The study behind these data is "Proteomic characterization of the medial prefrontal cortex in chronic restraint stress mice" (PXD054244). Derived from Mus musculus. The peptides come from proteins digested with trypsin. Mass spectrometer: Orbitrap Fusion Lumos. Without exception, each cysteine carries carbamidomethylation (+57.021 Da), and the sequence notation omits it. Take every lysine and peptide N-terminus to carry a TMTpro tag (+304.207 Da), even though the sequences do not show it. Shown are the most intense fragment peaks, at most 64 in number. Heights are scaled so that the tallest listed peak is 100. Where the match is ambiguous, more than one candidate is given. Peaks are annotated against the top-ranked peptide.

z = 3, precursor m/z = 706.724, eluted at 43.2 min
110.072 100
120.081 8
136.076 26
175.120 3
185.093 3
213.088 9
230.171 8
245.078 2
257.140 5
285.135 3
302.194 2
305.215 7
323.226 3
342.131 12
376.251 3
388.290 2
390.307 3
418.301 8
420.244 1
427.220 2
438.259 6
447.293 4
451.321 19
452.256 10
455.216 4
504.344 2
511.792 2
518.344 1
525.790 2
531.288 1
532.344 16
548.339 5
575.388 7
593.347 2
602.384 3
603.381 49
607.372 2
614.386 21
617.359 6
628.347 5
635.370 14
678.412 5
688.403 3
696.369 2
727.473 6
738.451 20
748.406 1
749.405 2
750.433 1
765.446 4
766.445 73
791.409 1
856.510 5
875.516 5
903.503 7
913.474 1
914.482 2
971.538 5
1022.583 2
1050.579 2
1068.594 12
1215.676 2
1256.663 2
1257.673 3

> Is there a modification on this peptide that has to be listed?
Nope.

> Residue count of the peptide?
Peptide length = 12 residues.

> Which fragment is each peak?
451.321	y(1)
614.386	y(2)
727.473	y(3)
856.510	y(4)
971.538	y(5)
1068.594	y(6)
418.301	b(1)
532.344	b(2)
603.381	b(3)
766.445	b(4)
903.503	b(5)
452.256	b(5)++
1050.579	b(6)
525.790	b(6)++
420.244	y(4)-NH3++
390.307	a(1)
504.344	a(2)
575.388	a(3)
738.451	a(4)
1022.583	a(6)
185.093	internal PD-CO
213.088	internal PD
245.078	internal DE
257.140	internal HF-CO
285.135	internal HF
342.131	internal PDE
455.216	internal PDEL
110.072	H immonium
120.081	F immonium
136.076	Y immonium
305.215	cleaved tag

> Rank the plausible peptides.
- INAYHFPDELYK (confidence 0.99)

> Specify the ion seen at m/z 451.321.
The ion observed at m/z 451.321 is y(1). It represents the last residue (K), charge 1+.

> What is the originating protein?
Ufm1-specific protease 2 (Ufsp2, Q99K23), residues 238 to 249.

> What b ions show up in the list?
b1, b2, b3, b4, b5 and b6.

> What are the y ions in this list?
y1, y2, y3, y4, y5 and y6.